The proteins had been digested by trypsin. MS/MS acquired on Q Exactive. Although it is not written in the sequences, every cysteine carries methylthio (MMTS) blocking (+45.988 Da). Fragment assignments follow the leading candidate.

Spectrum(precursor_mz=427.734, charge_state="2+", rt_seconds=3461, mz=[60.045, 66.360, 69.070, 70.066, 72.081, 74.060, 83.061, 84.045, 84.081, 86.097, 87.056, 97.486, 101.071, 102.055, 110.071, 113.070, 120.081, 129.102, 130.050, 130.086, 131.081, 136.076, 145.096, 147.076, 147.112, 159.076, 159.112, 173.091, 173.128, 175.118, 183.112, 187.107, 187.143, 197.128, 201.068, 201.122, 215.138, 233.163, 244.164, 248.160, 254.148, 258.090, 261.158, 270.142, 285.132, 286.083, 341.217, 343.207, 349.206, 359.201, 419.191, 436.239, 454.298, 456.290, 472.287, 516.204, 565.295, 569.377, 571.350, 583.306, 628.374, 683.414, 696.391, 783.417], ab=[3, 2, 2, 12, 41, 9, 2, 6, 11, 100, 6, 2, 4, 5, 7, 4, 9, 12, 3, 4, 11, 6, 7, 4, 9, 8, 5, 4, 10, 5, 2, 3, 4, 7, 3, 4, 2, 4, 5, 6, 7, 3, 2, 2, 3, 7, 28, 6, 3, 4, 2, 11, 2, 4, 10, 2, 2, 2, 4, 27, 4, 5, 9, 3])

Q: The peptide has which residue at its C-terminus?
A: Lysine (K)

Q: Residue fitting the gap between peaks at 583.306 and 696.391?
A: A residue mass of 113.084, that of leucine or isoleucine (L/I), matches the observed gap of 113.085.

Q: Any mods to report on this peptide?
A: No reportable modification.

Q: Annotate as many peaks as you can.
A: 147.112 y1 +K, 248.160 y2 +T, 349.206 y3 +T, 436.239 y4 +S, 583.306 y5 +F, 696.391 y6 +I, 783.417 y7 +S, 159.076 b2 +AS, 129.102 y1-H2O, 130.086 y1-NH3, 565.295 y5-H2O, 254.148 b3-H2O, 131.081 a2, 244.164 a3, 173.128 int SI-CO, 183.112 int SI-H2O, 201.122 int SI, 233.163 int IF-CO, 261.158 int IF, 60.045 immonium S, 74.060 immonium T, 84.081 immonium K-NH3, 86.097 immonium L/I, 120.081 immonium F

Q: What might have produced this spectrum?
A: ASIFSTTK (99%)

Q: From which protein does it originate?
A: Serine/threonine-protein kinase GIN4 (GIN4, Q12263), residues 482 to 489.

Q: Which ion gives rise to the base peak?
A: m/z 86.097 is assigned as immonium L/I, that is, the immonium ion of leucine or isoleucine.